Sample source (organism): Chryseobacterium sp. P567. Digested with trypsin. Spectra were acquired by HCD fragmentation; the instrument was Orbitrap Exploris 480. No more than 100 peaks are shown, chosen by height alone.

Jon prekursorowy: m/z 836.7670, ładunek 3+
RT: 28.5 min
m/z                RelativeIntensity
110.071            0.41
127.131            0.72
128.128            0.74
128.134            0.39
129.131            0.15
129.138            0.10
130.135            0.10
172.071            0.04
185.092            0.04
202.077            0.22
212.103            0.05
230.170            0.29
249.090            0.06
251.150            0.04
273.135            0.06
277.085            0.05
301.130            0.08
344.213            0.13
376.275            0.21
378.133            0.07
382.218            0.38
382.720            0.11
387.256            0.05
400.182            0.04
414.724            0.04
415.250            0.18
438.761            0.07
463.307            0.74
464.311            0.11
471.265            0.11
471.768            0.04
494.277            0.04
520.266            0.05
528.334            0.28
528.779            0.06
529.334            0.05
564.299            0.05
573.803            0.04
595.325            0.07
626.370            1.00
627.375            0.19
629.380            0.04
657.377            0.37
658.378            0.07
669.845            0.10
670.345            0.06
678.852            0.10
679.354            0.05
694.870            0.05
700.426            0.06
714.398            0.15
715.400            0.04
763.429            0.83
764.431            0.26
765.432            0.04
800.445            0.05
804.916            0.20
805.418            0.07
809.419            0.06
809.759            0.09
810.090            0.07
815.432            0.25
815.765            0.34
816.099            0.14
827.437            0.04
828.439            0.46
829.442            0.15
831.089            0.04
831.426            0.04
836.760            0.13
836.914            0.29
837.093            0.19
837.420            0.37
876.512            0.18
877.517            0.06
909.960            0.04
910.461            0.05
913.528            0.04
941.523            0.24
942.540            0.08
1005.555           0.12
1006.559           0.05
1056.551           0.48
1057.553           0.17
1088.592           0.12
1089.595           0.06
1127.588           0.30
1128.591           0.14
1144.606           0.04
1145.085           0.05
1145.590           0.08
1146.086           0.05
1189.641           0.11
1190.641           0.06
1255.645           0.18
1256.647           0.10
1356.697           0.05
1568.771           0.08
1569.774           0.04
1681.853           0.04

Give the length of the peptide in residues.
The peptide has 18 residues.

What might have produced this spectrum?
[TMT6plex]-NALEGNIDAQTM[Oxidation]EIHYSK[TMT6plex] (0.99)

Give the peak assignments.
110.071,H immonium
127.131,tag reporter
128.128,tag reporter
128.134,tag reporter
129.131,tag reporter
129.138,tag reporter
130.135,tag reporter
172.071,GN internal
230.170,cleaved tag
249.090,TM[Oxidation] internal
251.150,IH internal
273.135,HY-CO internal
277.085,M[Oxidation]E internal
301.130,HY internal
344.213,b1
376.275,y1
378.133,TM[Oxidation]E internal
382.218,y4 2+
382.720,y4 2+ M+1
387.256,a2
400.182,GNID internal
415.250,b2
438.761,y5 2+
463.307,y2
464.311,y2 M+1
494.277,y6-H2O 2+
528.334,b3
529.334,b3 M+1
626.370,y3
627.375,y3 M+1
629.380,a4
657.377,b4
658.378,b4 M+1
714.398,b5
715.400,b5 M+1
763.429,y4
764.431,y4 M+1
765.432,y4 M+2
800.445,a6
815.432,p-CH4SO 3+
815.765,p-CH4SO 3+ M+1
816.099,p-CH4SO 3+ M+2
828.439,b6
829.442,b6 M+1
836.760,p 3+
837.093,p 3+ M+1
876.512,y5
877.517,y5 M+1
913.528,a7
941.523,b7
1005.555,y6
1006.559,y6 M+1
1056.551,b8
1057.553,b8 M+1
1088.592,y7-CH4SO
1089.595,y7-CH4SO M+1
1127.588,b9
1128.591,b9 M+1
1189.641,y8-CH4SO
1190.641,y8-CH4SO M+1
1255.645,b10
1256.647,b10 M+1
1356.697,b11
1568.771,b13-CH4SO
1569.774,b13-CH4SO M+1
1681.853,b14-CH4SO